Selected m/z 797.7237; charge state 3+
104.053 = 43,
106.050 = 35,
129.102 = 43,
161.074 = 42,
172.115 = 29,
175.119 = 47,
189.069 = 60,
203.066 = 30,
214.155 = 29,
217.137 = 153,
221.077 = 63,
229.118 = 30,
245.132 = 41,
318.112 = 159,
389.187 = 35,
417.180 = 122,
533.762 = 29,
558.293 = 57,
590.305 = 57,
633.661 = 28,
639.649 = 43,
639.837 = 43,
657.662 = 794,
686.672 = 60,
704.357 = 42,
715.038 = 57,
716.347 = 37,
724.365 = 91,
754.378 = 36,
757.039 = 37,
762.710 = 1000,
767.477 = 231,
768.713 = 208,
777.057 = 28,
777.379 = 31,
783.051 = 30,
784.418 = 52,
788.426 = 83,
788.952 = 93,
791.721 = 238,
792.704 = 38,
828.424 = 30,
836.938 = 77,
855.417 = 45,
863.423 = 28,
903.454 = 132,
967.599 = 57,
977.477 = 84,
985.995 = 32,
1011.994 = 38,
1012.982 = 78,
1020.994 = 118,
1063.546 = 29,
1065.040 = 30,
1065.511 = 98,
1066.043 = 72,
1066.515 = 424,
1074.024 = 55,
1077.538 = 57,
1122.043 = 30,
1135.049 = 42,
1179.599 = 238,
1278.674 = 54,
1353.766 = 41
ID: MLTEEDQRRINREAIDSLDS, highly likely
Formula: C96H163N31O38S
Precursor mass error: -0.1 ppm
Matched intensity: 21%
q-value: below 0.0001
From protein: ATP synthase subunit b (atpF, B2UNX8)
Residues: 156-175
Residues the ladder does not order: M1-L2, T3-D6, Q7-D16, S17-L18
Fragment annotation: imm(M) (104.053), y1+ (106.050), y2-H2O+ (203.066), a2+ (217.137), y2+ (221.077), b2+ (245.132), y18+++ (716.347), precursor-H2O+++ (791.721), y14-NH3++ (828.424), y14++ (836.938), b14-NH3++ (863.423), b16-NH3++ (977.477), b16++ (985.995), b17-NH3++ (1020.994), y18-NH3++ (1065.511), y18++ (1074.024), b18-NH3++ (1077.538), y19-NH3++ (1122.043), b19-NH3++ (1135.049)
Probably mixed in: GMEVIYDEENLKR [z=2] - y1+ (175.119), b2+ (189.069), b3+ (318.112), b4+ (417.180), y6+ (788.426), y7+ (903.454), y8+ (1066.515), y9+ (1179.599), y10+ (1278.674)

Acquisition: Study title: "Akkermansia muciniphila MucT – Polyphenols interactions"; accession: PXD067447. Sample organism: Akkermansia muciniphila ATCC BAA-835. Sample details: strain: MucT (ATCC BAA-835); material: cells; medium: basal medium; treatment: vehicle control; time: 21 h. Peptides were generated by digestion with trypsin. The peptide ions were fragmented by HCD; the mass spectrometer was Orbitrap Exploris 480.